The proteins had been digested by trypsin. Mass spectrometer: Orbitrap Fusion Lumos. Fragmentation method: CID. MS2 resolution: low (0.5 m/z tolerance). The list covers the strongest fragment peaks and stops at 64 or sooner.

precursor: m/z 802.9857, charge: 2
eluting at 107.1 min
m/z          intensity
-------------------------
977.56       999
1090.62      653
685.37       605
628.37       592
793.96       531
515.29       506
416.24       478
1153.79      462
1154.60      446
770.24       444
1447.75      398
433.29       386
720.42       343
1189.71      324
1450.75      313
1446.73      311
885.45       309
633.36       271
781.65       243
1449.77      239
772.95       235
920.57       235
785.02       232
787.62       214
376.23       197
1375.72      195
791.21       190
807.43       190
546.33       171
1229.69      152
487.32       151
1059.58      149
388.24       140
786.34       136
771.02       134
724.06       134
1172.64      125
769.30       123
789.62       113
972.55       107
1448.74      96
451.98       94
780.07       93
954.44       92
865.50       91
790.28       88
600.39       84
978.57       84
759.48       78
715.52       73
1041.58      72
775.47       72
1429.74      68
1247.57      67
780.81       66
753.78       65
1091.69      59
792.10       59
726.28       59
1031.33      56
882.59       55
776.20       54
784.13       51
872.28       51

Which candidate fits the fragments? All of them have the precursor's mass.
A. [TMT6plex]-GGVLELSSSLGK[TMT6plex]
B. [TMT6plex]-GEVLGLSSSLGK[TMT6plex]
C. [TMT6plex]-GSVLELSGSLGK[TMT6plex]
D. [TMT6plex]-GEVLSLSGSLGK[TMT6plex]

Candidate B, [TMT6plex]-GEVLGLSSSLGK[TMT6plex].

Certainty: almost certain, 99%
Interpreted peaks: 977.56 is y(8), 1090.62 is y(9), 685.37 is b(5), 628.37 is b(4), 793.96 is parent-H2O++, 515.29 is b(3), 416.24 is b(2), 433.29 is y(2), 720.42 is y(5), 1189.71 is y(10), 885.45 is b(7), 633.36 is y(4), 920.57 is y(7), 376.23 is y(1), 807.43 is y(6), 546.33 is y(3), 1229.69 is b(11), 487.32 is a(3), 1059.58 is b(9), 388.24 is a(2), 1172.64 is b(10), 972.55 is b(8), 451.98 is y(7)-H2O++, 954.44 is b(8)-H2O, 600.39 is a(4), 978.57 is y(8) iso1, 1041.58 is b(9)-H2O, 1091.69 is y(9) iso1